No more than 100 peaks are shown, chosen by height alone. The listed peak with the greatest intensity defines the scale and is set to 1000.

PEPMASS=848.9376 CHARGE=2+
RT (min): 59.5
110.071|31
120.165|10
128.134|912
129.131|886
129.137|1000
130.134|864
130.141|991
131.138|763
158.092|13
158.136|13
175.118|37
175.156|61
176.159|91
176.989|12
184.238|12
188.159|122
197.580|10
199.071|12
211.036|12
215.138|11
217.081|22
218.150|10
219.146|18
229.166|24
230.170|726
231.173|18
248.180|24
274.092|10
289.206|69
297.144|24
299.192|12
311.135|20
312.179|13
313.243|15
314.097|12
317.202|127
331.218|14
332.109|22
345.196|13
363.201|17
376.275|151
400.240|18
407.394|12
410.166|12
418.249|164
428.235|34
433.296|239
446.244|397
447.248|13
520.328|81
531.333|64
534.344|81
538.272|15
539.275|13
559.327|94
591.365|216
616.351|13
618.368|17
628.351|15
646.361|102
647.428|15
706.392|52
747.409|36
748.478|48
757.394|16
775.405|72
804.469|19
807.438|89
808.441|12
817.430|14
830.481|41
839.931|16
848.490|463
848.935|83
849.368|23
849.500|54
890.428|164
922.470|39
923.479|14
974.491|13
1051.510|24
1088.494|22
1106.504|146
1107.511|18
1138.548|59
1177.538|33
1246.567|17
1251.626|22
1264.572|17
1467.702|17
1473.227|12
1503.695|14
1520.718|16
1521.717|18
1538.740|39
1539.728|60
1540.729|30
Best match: [TMT6plex]-SEISEN[Deamidated]TDASGK[TMT6plex] (confidence 99%)
Modifications: a TMT 6/10/11-plex tag on the N-terminus, deamidation on N6 and a TMT 6/10/11-plex tag on K12; Molecular formula: C64[13C]8H119N15[15N]2O29; Bonds covered: 11 of 11; Species: Homo sapiens; Residues the ladder does not order: none
Fragment matches:
- reporter ion, 129.137
- reporter ion, 130.141
- reporter ion, 128.134
- reporter ion, 129.131
- reporter ion, 130.134
- reporter ion, 131.138
- tag ion, 230.170
- b2, 446.244
- y2, 433.296
- y4, 591.365
- a2, 418.249
- b6, 890.428
- y1, 376.275
- b8, 1106.504
- b1, 317.202
- b4, 646.361
- b3, 559.327
- y6, 807.438
- prec^2+, 848.935
- y3, 520.328
- b5, 775.405
- a1, 289.206
- a3, 531.333
- y9, 1138.548
- y5, 706.392
- y7, 922.470
- a5, 747.409
- b2-H2O, 428.235
- b9, 1177.538
- y8, 1051.510
- SEN[Deamidated] internal, 332.109
- b8-H2O, 1088.494
- y10, 1251.626
- SE internal, 217.081
- tag ion isotope, 231.173
- b8 isotope, 1107.511
- b10, 1264.572
- b10-H2O, 1246.567
- a4, 618.368
- prec-H2O^2+, 839.931
- b5-H2O, 757.394
- b4-H2O, 628.351
- y7 isotope, 923.479
- b2 isotope, 447.248
- y6 isotope, 808.441
- SEN[Deamidated]-H2O internal, 314.097
- SE-H2O internal, 199.071

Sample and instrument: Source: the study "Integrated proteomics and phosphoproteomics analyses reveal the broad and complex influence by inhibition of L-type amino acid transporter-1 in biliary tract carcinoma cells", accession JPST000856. Sample: Homo sapiens. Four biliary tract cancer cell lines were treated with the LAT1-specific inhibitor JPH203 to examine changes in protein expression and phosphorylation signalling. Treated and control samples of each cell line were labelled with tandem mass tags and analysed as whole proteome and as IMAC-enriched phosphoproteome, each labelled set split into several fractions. Experimental condition: strain: KKU-213; material: biliary tract cancer cells; extract: whole proteome. Digested with trypsin. Mass spectrometer: Q Exactive.